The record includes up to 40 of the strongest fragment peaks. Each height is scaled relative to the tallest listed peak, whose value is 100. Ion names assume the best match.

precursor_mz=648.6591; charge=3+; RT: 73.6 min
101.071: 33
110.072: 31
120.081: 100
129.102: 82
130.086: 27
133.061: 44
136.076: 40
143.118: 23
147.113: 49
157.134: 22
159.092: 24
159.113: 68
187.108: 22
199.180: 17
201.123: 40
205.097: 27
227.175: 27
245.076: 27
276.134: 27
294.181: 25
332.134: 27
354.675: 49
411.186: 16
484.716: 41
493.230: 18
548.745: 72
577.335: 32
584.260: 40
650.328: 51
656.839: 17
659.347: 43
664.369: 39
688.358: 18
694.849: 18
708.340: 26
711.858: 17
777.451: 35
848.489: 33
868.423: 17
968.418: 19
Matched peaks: 147.113 [y1] | 294.181 [y2] | 577.335 [y5] | 664.369 [y6] | 777.451 [y7] | 848.489 [y8] | 708.340 [b5] | 354.675 [b5++] | 968.418 [b7] | 484.716 [b7++] | 548.745 [b8++] | 584.260 [b9++] | 129.102 [y1-H2O] | 130.086 [y1-NH3] | 411.186 [b6-H2O++] | 159.113 [SV-CO internal] | 187.108 [SV internal] | 201.123 [LS internal] | 245.076 [ED internal] | 101.071 [immonium Q] | 110.072 [immonium H] | 120.081 [immonium F]
Suggested sequence: H[Carbamidomethyl]RLEDMEQALSPSVFK
Confidence: 0.45
Runners-up: HRLE[Carbamidomethyl]DMEQALSPSVFK, probability 0.10; [Carbamidomethyl]-HRLEDMEQALSPSVFK, probability 0.05; HRLED[Carbamidomethyl]MEQALSPSVFK, probability 0.05

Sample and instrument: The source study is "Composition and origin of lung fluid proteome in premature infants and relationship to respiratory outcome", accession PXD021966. The sample was obtained from Homo sapiens. Recorded for this sample: material: blood plasma; clinical group: intubated premature infant with lung injury. Proteins were subjected to digestion with trypsin. Recorded with HCD fragmentation (instrument: Q Exactive).